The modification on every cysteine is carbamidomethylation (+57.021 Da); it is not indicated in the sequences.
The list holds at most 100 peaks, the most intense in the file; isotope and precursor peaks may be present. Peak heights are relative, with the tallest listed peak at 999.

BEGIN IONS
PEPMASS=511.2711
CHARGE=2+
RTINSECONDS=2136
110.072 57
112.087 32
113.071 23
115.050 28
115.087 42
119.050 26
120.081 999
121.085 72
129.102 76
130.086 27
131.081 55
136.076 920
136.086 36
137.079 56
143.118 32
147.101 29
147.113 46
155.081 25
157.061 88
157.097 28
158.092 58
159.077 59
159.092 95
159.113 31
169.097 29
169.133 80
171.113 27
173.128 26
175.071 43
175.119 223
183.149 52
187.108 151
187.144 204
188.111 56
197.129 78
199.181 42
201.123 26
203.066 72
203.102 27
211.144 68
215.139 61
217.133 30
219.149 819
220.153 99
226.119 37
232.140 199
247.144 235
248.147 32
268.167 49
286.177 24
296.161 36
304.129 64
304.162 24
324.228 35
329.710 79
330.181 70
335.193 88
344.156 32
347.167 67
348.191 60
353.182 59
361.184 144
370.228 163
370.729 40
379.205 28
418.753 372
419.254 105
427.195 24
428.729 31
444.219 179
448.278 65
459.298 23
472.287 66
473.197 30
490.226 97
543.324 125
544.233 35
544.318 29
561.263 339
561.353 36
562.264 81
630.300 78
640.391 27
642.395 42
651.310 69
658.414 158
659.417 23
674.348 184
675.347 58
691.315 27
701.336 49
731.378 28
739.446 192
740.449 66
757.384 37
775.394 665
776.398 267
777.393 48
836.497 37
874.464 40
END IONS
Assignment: FVTLAEGER - high
Molecular formula: C45H72N12O15
Calculated mass: 1020.5240 Da
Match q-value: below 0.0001
Organism: Chlamydomonas reinhardtii
Stretches of unproven order: none
Identified fragments: 112.087 R-NH3 immonium; 120.081 F immonium; 121.085 F immonium isotope; 158.092 y1-NH3; 173.128 internal VT-CO; 175.119 y1; 187.144 internal TL-CO; 197.129 internal TL-H2O; 201.123 internal VT; 215.139 internal TL; 219.149 a2; 220.153 a2 isotope; 247.144 b2; 248.147 b2 isotope; 268.167 internal TLA-H2O; 286.177 internal TLA; 304.162 y2; 330.181 b3-H2O; 344.156 y3-NH3; 348.191 b3; 361.184 y3; 428.729 y8-H2O++; 473.197 y4-NH3; 490.226 y4; 544.233 y5-NH3; 561.263 y5; 562.264 y5 isotope; 674.348 y6; 675.347 y6 isotope; 757.384 y7-H2O; 775.394 y7; 776.398 y7 isotope; 874.464 y8

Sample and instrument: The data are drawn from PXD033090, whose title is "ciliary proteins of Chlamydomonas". Material from Chlamydomonas reinhardtii was analysed. Recorded for this sample: strain: 21gr (CC-1690, mt+); genotype: wild type; material: cilia. Protease: trypsin. Fragmentation: HCD; instrument: Q Exactive HF.